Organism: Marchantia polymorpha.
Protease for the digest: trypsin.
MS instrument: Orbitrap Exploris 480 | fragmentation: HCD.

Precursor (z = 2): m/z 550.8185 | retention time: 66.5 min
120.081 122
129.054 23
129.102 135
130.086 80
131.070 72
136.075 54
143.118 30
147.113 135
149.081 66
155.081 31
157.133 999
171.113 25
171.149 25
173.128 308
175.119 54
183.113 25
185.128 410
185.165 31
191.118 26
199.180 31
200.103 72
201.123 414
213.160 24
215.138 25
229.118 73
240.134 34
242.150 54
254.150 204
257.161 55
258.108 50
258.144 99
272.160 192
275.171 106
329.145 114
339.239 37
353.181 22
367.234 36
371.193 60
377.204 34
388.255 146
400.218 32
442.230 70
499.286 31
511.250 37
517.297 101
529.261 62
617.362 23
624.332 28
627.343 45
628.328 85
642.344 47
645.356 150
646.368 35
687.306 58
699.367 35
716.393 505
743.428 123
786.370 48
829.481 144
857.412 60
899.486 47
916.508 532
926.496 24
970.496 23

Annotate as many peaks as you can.
147.11 = y1; 275.17 = y2; 388.26 = y3; 517.30 = y4; 645.36 = y5; 716.39 = y6; 829.48 = y7; 916.51 = y8; 185.13 = b2; 272.16 = b3; 129.10 = y1-H2O; 130.09 = y1-NH3; 257.16 = y2-H2O; 258.14 = y2-NH3; 499.29 = y4-H2O; 627.34 = y5-H2O; 628.33 = y5-NH3; 699.37 = y6-NH3; 899.49 = y8-NH3; 254.15 = b3-H2O; 367.23 = b4-H2O; 157.13 = a2; 173.13 = internal-LS-CO; 183.11 = internal-LS-H2O; 200.10 = internal-AQ; 201.12 = internal-LS; 242.15 = internal-LQ; 258.11 = internal-QE; 329.15 = internal-AQE; 353.18 = internal-QEL-H2O; 371.19 = internal-QEL; 400.22 = internal-SLAQ; 442.23 = internal-LAQE

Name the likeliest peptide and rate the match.
ALSLAQELQK
Confidence: 99%

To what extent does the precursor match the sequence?
Compared with the calculated m/z (550.8191), the error amounts to -1.2 ppm.

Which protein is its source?
RNA helicase (Mp_5g09990, A0AAF6BGS3), residues 244 to 253; number of other genes with the same peptide: 1.

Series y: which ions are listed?
y1, y2, y3, y4, y5, y6, y7 and y8.

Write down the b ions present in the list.
b2 and b3.